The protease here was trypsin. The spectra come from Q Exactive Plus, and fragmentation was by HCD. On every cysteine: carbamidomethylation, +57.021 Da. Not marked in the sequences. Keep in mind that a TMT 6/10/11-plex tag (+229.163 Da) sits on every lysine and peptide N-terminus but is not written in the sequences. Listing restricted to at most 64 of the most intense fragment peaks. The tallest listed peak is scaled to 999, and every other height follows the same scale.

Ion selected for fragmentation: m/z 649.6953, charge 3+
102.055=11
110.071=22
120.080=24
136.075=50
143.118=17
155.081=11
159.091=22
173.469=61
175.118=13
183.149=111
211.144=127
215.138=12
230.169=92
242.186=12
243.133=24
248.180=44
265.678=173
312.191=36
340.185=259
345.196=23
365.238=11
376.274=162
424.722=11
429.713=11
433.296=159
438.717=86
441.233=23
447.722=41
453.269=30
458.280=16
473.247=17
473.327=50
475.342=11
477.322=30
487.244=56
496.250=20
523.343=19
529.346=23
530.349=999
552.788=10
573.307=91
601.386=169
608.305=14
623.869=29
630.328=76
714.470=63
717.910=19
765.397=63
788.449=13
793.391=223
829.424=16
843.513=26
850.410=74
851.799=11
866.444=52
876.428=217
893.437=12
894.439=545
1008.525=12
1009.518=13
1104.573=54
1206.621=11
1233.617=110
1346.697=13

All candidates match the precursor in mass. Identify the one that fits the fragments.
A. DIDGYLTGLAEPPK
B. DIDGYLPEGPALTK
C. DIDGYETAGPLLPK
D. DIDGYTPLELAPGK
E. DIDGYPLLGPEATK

Selected: D, DIDGYTPLELAPGK.

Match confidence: firm
Peak assignments:
- y1, 376.274
- y2, 433.296
- y3, 530.349
- y3^2, 265.678
- y4, 601.386
- y5, 714.470
- y6, 843.513
- b1, 345.196
- b2, 458.280
- b3, 573.307
- b4, 630.328
- b5, 793.391
- b6, 894.439
- b8, 1104.573
- b9, 1233.617
- b10, 1346.697
- b6-18, 876.428
- a5, 765.397
- a6, 866.444
- int. PG, 155.081
- int. PL-28, 183.149
- int. PL, 211.144
- int. LE-28, 215.138
- int. LE, 243.133
- int. TPL, 312.191
- int. PLE, 340.185
- int. TPLE, 441.233
- int. PLEL, 453.269
- immonium E, 102.055
- immonium Y, 136.075
- whole tag, 230.169